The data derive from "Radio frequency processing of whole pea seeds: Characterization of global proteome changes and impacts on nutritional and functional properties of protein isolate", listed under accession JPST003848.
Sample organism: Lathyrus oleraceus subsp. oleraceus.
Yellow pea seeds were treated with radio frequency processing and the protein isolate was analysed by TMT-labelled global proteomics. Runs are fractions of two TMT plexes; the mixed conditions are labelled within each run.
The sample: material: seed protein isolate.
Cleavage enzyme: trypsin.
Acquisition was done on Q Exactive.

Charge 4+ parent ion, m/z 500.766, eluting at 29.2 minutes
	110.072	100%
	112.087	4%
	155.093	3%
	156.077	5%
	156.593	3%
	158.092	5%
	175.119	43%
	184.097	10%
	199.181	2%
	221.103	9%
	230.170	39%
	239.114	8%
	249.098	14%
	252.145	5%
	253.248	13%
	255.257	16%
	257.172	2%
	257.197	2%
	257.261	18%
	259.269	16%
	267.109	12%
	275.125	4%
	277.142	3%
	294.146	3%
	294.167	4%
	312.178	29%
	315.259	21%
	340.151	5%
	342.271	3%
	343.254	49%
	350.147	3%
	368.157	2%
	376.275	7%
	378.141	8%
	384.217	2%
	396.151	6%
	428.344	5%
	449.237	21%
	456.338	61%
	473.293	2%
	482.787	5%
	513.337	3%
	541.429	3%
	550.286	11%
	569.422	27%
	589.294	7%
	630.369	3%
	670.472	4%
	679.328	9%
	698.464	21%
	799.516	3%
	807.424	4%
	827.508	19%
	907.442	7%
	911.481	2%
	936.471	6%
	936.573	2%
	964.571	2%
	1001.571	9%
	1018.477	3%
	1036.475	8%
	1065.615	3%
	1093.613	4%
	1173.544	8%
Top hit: [TMT6plex]-ILLEEHEK[Succinyl]ETHHR
Certainty: 0.90
Mods: a TMT 6/10/11-plex tag on the N-terminus and succinylation on K8; Calculated mass: 1999.0326 Da; Explained intensity: 81%; Bonds covered: 12 of 12; Precursor neutral mass: 1999.035 Da; Residues whose order the peaks leave open: none
Peak assignments:
110.072: immonium H
112.087: immonium R-17
156.593: y2^2
158.092: y1-17
175.119: y1
184.097: y4^3
221.103: internal-TH-18
230.170: cleaved tag
239.114: internal-TH
249.098: internal-EH-18
267.109: internal-EH
275.125: internal-HH
294.167: y2-18
312.178: y2
315.259: a1
343.254: b1
350.147: internal-ETH-18
368.157: internal-ETH
378.141: internal-EEH-18
396.151: internal-EEH
428.344: a2
449.237: y3
456.338: b2
482.787: b6^2
541.429: a3
550.286: y4
569.422: b3
670.472: a4
679.328: y5
698.464: b4
799.516: a5
827.508: b5
907.442: y6
936.573: a6
964.571: b6
1018.477: y7-18
1036.475: y7
1065.615: a7
1093.613: b7
1173.544: y8